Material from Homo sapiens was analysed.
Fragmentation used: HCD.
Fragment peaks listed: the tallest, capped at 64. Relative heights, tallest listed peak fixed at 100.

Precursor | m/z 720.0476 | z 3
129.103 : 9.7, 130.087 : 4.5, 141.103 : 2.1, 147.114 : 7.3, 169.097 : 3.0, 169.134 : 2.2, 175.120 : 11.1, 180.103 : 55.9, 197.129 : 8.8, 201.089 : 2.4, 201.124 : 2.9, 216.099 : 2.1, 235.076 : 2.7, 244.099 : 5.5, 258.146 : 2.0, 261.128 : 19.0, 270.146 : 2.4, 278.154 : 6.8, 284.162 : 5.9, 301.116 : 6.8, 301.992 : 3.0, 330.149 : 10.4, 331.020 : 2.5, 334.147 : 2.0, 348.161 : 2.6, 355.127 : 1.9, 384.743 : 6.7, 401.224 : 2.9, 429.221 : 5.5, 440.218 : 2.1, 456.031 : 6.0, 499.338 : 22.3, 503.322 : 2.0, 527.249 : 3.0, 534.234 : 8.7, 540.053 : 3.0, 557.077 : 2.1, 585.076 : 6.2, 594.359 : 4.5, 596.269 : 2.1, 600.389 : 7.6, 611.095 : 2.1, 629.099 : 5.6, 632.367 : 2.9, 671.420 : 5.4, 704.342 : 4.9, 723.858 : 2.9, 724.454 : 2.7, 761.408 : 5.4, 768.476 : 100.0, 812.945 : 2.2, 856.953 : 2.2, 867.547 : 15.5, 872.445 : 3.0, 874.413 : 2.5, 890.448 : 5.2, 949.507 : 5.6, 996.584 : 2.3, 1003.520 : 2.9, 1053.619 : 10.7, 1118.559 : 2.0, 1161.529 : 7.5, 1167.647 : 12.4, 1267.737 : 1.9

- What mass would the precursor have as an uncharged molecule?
  2157.121 Da, calculated as (m/z − 1.00728) × 3.

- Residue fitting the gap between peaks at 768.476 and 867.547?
  It works out to 99.071, which fits valine (V) (residue mass 99.068).

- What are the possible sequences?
  LM[+15.9949]SVSGAETVNGEVPATPVKR (99%)

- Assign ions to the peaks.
  175.120: y1, 499.338: y4, 600.389: y5, 671.420: y6, 768.476: y7, 384.743: y7^2+, 867.547: y8, 996.584: y9, 1053.619: y10, 1167.647: y11, 812.945: y16^2+, 949.507: y19^2+, 261.128: b2, 348.161: b3, 197.129: b2-CH4SO, 284.162: b3-CH4SO, 330.149: b3-H2O, 429.221: b4-H2O, 874.413: b9-H2O, 141.103: internal PA-CO, 169.097: internal PA, 201.089: internal AE, 201.124: internal TV, 216.099: internal SGA, 235.076: internal M[+15.9949]S, 270.146: internal PAT, 301.116: internal NGE, 334.147: internal M[+15.9949]SV